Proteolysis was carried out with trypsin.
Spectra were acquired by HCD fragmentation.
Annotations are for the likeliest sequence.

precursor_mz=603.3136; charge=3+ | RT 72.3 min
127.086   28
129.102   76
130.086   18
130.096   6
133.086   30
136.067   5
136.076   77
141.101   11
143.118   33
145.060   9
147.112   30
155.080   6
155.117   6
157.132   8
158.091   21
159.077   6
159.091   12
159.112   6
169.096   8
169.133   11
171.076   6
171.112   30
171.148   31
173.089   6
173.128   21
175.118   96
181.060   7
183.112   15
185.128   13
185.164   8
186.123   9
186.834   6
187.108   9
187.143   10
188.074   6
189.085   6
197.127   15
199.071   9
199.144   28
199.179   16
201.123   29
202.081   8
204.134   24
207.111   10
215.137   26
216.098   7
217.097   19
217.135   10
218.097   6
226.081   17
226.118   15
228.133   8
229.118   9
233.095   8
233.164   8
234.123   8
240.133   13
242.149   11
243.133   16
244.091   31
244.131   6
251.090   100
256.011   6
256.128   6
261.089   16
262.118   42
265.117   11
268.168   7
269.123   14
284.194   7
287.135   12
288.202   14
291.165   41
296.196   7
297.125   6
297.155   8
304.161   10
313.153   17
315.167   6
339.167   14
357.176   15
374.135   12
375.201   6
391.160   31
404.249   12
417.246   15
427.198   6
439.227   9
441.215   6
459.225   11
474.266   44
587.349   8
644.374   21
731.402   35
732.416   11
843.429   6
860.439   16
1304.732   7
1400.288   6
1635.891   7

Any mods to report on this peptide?
No, none to report.

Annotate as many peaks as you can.
175.118 (y_1 +R); 304.161 (y_2 +E); 417.246 (y_3 +L); 474.266 (y_4 +G); 587.349 (y_5 +L); 644.374 (y_6 +G); 731.402 (y_7 +S); 860.439 (y_8 +E); 262.118 (b_2 +FN); 391.160 (b_3 +E); 158.091 (y_1-NH3); 287.135 (y_2-NH3); 374.135 (b_3-NH3); 234.123 (a_2); 228.133 (int(GLG)); 284.194 (int(LGL)); 315.167 (int(SGLG)); 339.167 (int(NEL-H2O)); 357.176 (int(NEL))

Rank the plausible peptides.
FNELISLMESGLGLER
ID confidence: secure, 99%

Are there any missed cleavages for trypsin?
No.